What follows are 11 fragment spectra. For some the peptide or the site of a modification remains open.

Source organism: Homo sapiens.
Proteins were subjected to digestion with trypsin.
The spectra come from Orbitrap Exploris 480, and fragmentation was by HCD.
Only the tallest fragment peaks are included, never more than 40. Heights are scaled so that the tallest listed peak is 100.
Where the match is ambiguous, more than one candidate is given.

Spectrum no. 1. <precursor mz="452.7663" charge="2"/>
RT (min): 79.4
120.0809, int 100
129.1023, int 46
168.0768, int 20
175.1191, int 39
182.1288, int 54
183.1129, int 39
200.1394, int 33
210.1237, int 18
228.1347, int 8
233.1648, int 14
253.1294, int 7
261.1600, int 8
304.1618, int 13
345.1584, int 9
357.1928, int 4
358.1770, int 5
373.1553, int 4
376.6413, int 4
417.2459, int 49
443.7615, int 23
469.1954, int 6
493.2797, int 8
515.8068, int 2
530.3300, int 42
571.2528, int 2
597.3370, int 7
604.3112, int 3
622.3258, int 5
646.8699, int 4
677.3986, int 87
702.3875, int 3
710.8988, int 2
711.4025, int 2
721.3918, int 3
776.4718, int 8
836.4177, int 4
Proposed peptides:
#1 QVFLLER, 0.99
Intensity explained: 66%; Bond coverage: 6 of 6; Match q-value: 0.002; From protein: Mitochondrial genome maintenance exonuclease 1 (MGME1, Q9BQP7); Taxon: Homo sapiens; Specificity: one end was not made by the enzyme
Peak assignments: imm F (120.0809), y1 (175.1191), a2 (200.1394), b2-H2O (210.1237), b2 (228.1347), int FL-CO (233.1648), int FL (261.1600), y2 (304.1618), b3-H2O (357.1928), b3-NH3 (358.1770), y3 (417.2459), prec-H2O 2+ (443.7615), y4 (530.3300), y5 (677.3986), y6 (776.4718)

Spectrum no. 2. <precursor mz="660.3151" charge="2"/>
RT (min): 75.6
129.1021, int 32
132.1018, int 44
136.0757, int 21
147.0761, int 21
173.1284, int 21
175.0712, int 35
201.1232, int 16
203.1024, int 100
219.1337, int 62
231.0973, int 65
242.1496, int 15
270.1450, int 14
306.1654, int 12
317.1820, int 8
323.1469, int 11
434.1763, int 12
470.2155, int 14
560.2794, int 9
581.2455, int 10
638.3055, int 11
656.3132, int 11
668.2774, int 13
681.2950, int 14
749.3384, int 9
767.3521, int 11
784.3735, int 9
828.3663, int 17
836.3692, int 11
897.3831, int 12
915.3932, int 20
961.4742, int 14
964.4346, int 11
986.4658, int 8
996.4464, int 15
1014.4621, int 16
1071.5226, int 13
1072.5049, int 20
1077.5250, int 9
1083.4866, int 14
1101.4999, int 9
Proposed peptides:
#1 TEQGGAHFSVSSL, 0.99
Intensity explained: 68%; Bond coverage: 8 of 12; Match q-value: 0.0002; From protein: X-ray repair cross-complementing protein 5 (XRCC5, P13010); Taxon: Homo sapiens; Specificity: one end was not made by the enzyme
Peak assignments: y1 (132.1018), int SS-CO (147.0761), int SS (175.0712), y2-H2O (201.1232), a2 (203.1024), y2 (219.1337), b2 (231.0973), y3 (306.1654), int GGAH (323.1469), b7 (681.2950), b8 (828.3663), b9-H2O (897.3831), b9 (915.3932), y10 (961.4742), a10 (986.4658), b10-H2O (996.4464), b10 (1014.4621), y11-H2O (1071.5226), y11-NH3 (1072.5049), b11-H2O (1083.4866), b11 (1101.4999)

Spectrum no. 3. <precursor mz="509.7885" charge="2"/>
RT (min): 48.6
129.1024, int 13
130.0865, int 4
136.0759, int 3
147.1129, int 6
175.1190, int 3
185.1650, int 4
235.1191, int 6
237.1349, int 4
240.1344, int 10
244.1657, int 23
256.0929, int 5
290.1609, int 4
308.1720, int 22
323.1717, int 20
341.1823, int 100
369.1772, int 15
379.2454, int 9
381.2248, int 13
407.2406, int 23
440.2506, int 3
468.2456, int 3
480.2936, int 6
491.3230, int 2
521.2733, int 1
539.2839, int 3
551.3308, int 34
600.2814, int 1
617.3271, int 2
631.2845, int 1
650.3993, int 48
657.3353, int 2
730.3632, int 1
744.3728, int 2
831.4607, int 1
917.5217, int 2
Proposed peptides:
#1 TD(-18.01)GLVAVHPK, 0.60
#2 T(-18.01)DGLVAVHPK, 0.30
The peaks do not settle the modification site.
From protein: ATP-dependent DNA/RNA helicase DHX36 (DHX36, Q9H2U1); Taxon: Homo sapiens
Peak assignments, taking the likeliest candidate: y1-H2O (129.1024), y1-NH3 (130.0865), y1 (147.1129), int HP (235.1191), int VH (237.1349), y2 (244.1657), b3 (256.0929), int AVH (308.1720), a4 (341.1823), b4 (369.1772), y3 (381.2248), int VAVH (407.2406), a5 (440.2506), b5 (468.2456), y4 (480.2936), b6-H2O (521.2733), b6 (539.2839), y5 (551.3308), y6 (650.3993), y9 (917.5217)

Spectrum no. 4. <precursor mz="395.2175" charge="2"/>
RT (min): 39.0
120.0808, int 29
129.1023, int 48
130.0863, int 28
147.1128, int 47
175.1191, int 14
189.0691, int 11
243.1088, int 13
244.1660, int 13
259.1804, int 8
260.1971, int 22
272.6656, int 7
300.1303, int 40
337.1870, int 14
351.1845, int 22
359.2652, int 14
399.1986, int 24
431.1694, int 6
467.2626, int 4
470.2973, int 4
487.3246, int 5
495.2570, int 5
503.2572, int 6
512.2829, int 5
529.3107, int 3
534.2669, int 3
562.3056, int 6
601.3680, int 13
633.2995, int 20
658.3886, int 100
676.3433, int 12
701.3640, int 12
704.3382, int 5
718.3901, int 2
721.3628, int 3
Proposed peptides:
#1 MGNQVLK, 0.99
Intensity explained: 68%; Bond coverage: 6 of 6; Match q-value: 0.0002; From protein: X-ray repair cross-complementing protein 5 (XRCC5, P13010); Taxon: Homo sapiens; Specificity: one end was not made by the enzyme
Peak assignments: y1-H2O (129.1023), y1-NH3 (130.0863), y1 (147.1128), b2 (189.0691), int NQ (243.1088), y4 2+ (244.1660), y2 (260.1971), int GNQ (300.1303), y3 (359.2652), int GNQV (399.1986), b4 (431.1694), y4-NH3 (470.2973), y4 (487.3246), y5 (601.3680), y6 (658.3886)

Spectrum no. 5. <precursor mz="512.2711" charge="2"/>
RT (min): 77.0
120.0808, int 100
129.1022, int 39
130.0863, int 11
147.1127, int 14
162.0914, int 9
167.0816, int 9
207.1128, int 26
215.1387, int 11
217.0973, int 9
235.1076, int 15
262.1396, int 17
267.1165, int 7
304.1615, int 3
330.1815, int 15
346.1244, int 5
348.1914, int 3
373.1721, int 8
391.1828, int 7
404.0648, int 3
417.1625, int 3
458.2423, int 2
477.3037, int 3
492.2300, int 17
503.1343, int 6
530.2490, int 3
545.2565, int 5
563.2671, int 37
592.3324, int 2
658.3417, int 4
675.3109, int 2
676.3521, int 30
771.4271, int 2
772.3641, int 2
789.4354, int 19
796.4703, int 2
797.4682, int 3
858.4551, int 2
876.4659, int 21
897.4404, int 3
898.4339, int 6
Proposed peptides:
#1 FSLLATEDK, 0.99
Intensity explained: 84%; Bond coverage: 8 of 8; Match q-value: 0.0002; From protein: Poly [ADP-ribose] polymerase 1 (PARP1, P09874); Taxon: Homo sapiens; Specificity: one end was not made by the enzyme
Peak assignments: imm F (120.0808), y1-H2O (129.1022), y1-NH3 (130.0863), y1 (147.1127), a2 (207.1128), b2-H2O (217.0973), b2 (235.1076), y2 (262.1396), b3-H2O (330.1815), int TED (346.1244), b3 (348.1914), y3-H2O (373.1721), y3 (391.1828), int ATED (417.1625), y4 (492.2300), y5-H2O (545.2565), y5 (563.2671), y6-H2O (658.3417), y6 (676.3521), y7-H2O (771.4271), y7 (789.4354), y8-H2O (858.4551), y8 (876.4659)

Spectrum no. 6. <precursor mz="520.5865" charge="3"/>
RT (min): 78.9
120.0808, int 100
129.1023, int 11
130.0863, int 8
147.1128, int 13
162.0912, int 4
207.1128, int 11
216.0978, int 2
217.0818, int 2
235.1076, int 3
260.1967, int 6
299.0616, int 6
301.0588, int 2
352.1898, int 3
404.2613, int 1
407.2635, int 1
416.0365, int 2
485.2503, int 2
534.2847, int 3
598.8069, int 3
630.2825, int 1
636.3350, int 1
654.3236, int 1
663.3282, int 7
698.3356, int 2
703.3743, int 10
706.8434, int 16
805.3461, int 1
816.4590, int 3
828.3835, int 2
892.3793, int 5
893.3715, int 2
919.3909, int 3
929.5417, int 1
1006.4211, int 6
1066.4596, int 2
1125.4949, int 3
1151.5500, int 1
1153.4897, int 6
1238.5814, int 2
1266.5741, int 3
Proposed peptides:
#1 FSEEQRFNN(+0.98)FLK, 0.70
#2 FSEEQRFN(+0.98)NFLK, 0.30
The peaks do not settle the modification site.
From protein: X-ray repair cross-complementing protein 5 (XRCC5, P13010); Taxon: Homo sapiens
Peak assignments, taking the likeliest candidate: imm F (120.0808), y1-H2O (129.1023), y1-NH3 (130.0863), y1 (147.1128), a2 (207.1128), int SE (217.0818), b2 (235.1076), y2 (260.1967), y3 (407.2635), y8 2+ (534.2847), y9 2+ (598.8069), y5 (636.3350), y10-H2O 2+ (654.3236), y10 2+ (663.3282), y11-NH3 2+ (698.3356), y11 2+ (706.8434), a9 (1125.4949), b9 (1153.4897)

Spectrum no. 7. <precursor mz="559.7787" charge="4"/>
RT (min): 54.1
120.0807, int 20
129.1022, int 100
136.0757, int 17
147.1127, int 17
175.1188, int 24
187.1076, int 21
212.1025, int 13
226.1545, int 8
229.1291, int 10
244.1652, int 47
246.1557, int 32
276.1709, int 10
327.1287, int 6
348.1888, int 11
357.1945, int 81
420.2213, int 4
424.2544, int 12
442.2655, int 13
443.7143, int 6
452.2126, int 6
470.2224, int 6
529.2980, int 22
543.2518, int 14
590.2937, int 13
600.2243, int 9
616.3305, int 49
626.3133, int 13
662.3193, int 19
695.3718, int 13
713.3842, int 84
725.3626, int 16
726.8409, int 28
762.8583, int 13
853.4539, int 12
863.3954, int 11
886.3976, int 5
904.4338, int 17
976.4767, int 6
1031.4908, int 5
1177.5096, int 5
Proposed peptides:
#1 KFSGFSAKPNN(+0.98)SGEAPSSPTPK, 0.55
#2 KFSGFSAKPN(+0.98)NSGEAPSSPTPK, 0.40
The peaks do not settle the modification site.
From protein: DNA ligase 3 (LIG3, P49916); Taxon: Homo sapiens
Peak assignments, taking the likeliest candidate: imm F (120.0807), y1-H2O (129.1022), y1 (147.1127), int PN (212.1025), y2-H2O (226.1545), y2 (244.1652), b2 (276.1709), int PNN(+0.98) (327.1287), y7-H2O 2+ (348.1888), y7 2+ (357.1945), b4 (420.2213), y4-H2O (424.2544), y4 (442.2655), int PSSPT (470.2224), y5 (529.2980), b11 2+ (590.2937), int PNN(+0.98)SGE (600.2243), y6 (616.3305), b13 2+ (662.3193), y7-H2O (695.3718), y7 (713.3842), b7 (725.3626), b14 2+ (726.8409), b8 (853.4539)

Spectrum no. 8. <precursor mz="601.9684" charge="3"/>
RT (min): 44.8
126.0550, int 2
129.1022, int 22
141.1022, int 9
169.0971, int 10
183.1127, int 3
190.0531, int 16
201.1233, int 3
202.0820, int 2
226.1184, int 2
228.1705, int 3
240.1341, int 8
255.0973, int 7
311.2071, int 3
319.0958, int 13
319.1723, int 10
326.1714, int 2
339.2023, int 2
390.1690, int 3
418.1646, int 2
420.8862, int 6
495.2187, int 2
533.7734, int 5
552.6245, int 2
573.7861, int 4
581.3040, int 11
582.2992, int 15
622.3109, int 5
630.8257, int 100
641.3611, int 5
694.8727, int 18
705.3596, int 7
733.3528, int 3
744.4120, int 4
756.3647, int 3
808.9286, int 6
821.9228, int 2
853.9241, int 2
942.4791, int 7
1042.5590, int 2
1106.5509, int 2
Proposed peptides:
#1 PAAVNSSASADKPLSNM(+15.99)K, 0.90
Intensity explained: 24%; Bond coverage: 7 of 17; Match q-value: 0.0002; From protein: Poly [ADP-ribose] polymerase 1 (PARP1, P09874); Taxon: Homo sapiens; Specificity: one end was not made by the enzyme
Peak assignments: y1-H2O (129.1022), a2 (141.1022), b2 (169.0971), b3 (240.1341), a4 (311.2071), b4 (339.2023), y4 (495.2187), y6-CH4SO (641.3611), y6 (705.3596), y14 2+ (733.3528), y17-CH4SO 2+ (821.9228), y17 2+ (853.9241), y10-CH4SO (1042.5590), y10 (1106.5509)

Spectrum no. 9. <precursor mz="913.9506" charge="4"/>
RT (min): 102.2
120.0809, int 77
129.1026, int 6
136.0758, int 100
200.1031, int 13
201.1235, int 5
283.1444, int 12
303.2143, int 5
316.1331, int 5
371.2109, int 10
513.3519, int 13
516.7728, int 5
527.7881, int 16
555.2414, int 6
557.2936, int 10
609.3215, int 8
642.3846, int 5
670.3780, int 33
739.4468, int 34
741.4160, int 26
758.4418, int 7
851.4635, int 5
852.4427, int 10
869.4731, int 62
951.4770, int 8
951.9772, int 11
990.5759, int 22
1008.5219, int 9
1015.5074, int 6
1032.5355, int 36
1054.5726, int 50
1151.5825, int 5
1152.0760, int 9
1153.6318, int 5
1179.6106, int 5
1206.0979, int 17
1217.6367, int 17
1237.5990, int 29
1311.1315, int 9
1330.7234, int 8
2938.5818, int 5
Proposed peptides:
#1 KLDEALAQYFGN(+0.98)GTELAQQEDIYPAM(+15.99)PEPIRK, 0.85
Intensity explained: 92%; Bond coverage: 14 of 31; From protein: DNA topoisomerase 3-alpha (TOP3A, Q13472); Taxon: Homo sapiens
Peak assignments: imm F (120.0809), y1-H2O (129.1026), imm Y (136.0758), int AQ (200.1031), y2 (303.2143), int PAM(+15.99) (316.1331), b7 2+ (371.2109), y4 (513.3519), b9 2+ (516.7728), y9 2+ (527.7881), b5 (557.2936), y10 2+ (609.3215), a6 (642.3846), b6 (670.3780), y6 (739.4468), b7 (741.4160), b8-H2O (851.4635), b8-NH3 (852.4427), b8 (869.4731), y16 2+ (951.4770), y16 2+ isotope (951.9772), y9-CH4SO (990.5759), b9-NH3 (1015.5074), b9 (1032.5355), y9 (1054.5726), y20 2+ (1151.5825), y20 2+ isotope (1152.0760), y10-CH4SO (1153.6318), b10 (1179.6106), y10 (1217.6367), y22 2+ (1237.5990), y23 2+ (1311.1315), y11 (1330.7234)

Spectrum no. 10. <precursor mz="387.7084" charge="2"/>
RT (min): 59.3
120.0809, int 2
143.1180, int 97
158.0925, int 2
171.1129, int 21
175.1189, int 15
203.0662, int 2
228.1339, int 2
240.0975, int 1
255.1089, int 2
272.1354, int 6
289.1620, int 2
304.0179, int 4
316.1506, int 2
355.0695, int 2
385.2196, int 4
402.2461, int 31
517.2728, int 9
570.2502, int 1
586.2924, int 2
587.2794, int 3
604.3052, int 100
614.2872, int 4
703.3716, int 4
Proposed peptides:
#1 AVSDLNR, 0.99
Intensity explained: 95%; Bond coverage: 6 of 6; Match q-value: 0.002; From protein: Pyruvate carboxylase, mitochondrial (PC, P11498); Taxon: Homo sapiens; Specificity: one end was not made by the enzyme
Peak assignments: a2 (143.1180), y1-NH3 (158.0925), b2 (171.1129), y1 (175.1189), int SD (203.0662), int LN (228.1339), y2-NH3 (272.1354), y2 (289.1620), int SDL (316.1506), y3-NH3 (385.2196), y3 (402.2461), y4 (517.2728), y5-H2O (586.2924), y5-NH3 (587.2794), y5 (604.3052), y6 (703.3716)

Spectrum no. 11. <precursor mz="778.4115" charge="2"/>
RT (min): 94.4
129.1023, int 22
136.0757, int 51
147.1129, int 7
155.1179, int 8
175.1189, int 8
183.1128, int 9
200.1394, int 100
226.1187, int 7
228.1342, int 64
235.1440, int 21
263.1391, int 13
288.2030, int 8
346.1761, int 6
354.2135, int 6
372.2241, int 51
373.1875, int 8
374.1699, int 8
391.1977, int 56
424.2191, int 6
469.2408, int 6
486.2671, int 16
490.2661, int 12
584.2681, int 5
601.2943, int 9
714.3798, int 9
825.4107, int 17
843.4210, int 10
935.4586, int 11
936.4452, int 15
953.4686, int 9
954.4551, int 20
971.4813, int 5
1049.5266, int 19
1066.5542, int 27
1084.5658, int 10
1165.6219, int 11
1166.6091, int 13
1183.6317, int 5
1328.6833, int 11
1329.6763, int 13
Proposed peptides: no confident match